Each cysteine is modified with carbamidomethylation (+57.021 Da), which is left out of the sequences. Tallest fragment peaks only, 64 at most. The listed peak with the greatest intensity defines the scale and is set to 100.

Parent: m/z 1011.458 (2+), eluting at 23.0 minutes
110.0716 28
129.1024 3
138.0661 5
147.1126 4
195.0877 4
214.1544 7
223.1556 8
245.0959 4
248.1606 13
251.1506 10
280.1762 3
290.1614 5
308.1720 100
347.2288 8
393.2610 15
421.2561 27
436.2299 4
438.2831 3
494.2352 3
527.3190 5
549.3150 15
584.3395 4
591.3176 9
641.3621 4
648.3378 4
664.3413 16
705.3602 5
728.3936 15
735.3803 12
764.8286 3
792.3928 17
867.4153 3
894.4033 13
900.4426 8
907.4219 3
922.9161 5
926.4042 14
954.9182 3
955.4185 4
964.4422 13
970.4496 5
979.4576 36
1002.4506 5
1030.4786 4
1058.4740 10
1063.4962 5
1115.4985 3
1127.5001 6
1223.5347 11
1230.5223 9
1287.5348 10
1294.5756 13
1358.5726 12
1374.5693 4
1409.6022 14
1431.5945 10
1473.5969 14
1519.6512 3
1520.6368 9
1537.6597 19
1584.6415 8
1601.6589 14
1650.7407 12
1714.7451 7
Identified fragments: imm H = 110.0716, y1-H2O = 129.1024, y1 = 147.1126, internal GH = 195.0877, internal HI-CO = 223.1556, internal PM[Oxidation] = 245.0959, y2 = 248.1606, internal HI = 251.1506, a3 = 280.1762, b3-H2O = 290.1614, b3 = 308.1720, y3 = 347.2288, a4 = 393.2610, b4 = 421.2561, internal GHIQ = 436.2299, internal HIQD = 494.2352, y5-CH4SO = 527.3190, b5 = 549.3150, y6-CH4SO = 584.3395, y5 = 591.3176, y7-CH4SO = 641.3621, y6 = 648.3378, b6 = 664.3413, y7 = 705.3602, y8-CH4SO = 728.3936, b7 = 735.3803, b15++ = 764.8286, y8 = 792.3928, y17-CH4SO++ = 894.4033, y10-CH4SO = 900.4426, y9 = 907.4219, y18-CH4SO++ = 922.9161, y17++ = 926.4042, y18++ = 954.9182, y18++ 13C = 955.4185, y10 = 964.4422, precursor-CH4SO++ = 979.4576, precursor-H2O++ = 1002.4506, a9 = 1030.4786, b9 = 1058.4740, b10 = 1115.4985, y11 = 1127.5001, y12-CH4SO = 1223.5347, b11 = 1230.5223, y12 = 1287.5348, y13-CH4SO = 1294.5756, y13 = 1358.5726, b13 = 1374.5693, y14-CH4SO = 1409.6022, b14 = 1431.5945, y14 = 1473.5969, y15-CH4SO = 1537.6597, y15-NH3 = 1584.6415, y15 = 1601.6589, y16-CH4SO = 1650.7407, y16 = 1714.7451
Top hit: LGHIQDACYGDSGGPM[Oxidation]VTK
Conf.: 0.99
Theoretical neutral mass: 2020.8983 Da; Explained intensity: 94%; Cleavages seen: 18 of 18; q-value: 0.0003; Observed mass: 2020.901 Da

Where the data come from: Sample source (organism): Xenopus laevis. Experimental condition: material: calvaria bone (frontoparietal); time: stage NF60 (metamorphic tadpole). The sample was digested using trypsin. Setup: Q Exactive HF-X, HCD.